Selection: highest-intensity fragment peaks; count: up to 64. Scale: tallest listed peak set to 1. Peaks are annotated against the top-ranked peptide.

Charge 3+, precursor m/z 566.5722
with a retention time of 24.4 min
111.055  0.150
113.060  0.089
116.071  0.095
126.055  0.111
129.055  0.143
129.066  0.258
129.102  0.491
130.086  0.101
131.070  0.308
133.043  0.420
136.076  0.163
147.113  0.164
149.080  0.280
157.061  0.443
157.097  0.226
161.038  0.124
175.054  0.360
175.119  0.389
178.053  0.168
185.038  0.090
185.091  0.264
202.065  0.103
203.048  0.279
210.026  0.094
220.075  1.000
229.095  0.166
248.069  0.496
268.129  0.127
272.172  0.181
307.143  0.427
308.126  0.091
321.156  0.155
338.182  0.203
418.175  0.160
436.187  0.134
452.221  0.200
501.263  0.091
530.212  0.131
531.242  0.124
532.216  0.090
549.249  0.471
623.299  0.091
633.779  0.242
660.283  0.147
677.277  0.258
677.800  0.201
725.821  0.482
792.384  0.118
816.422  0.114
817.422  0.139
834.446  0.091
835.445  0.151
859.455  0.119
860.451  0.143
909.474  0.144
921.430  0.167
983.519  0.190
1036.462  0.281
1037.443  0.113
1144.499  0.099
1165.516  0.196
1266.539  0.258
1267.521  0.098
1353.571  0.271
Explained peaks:
- y1, 147.11
- y2, 307.14
- y3, 436.19
- y6, 792.38
- y7, 921.43
- y8, 1036.46
- y9, 1165.52
- y10, 1266.54
- y10^2, 633.78
- y11, 1353.57
- y12^2, 725.82
- b2, 248.07
- y1-H2O, 129.10
- y1-NH3, 130.09
- y3-H2O, 418.18
- y7-H2O^2, 452.22
- a1, 133.04
- a2, 220.08
- int. PSTED, 530.21
Top hit: C[Carbamidomethyl]SPSTEDEN[Deamidated]KLEC[Carbamidomethyl]K, probability 98%
PTMs: carbamidomethylation on C1, deamidation on N9 and carbamidomethylation on C13
Calculated mass: 1696.6920 Da
Precursor error: +1.6 ppm
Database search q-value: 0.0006
Species: Homo sapiens

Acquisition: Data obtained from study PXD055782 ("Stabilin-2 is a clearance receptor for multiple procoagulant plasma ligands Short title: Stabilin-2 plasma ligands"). Taxonomy: Homo sapiens. Sample details: material: cultured cells incubated with human plasma; treatment: human plasma and biotin (TurboID proximity labeling); extract: streptavidin pull-down of biotinylated proteins. Proteolysis was carried out with trypsin. The fragmentation method was HCD, and the measurements were made on Q Exactive.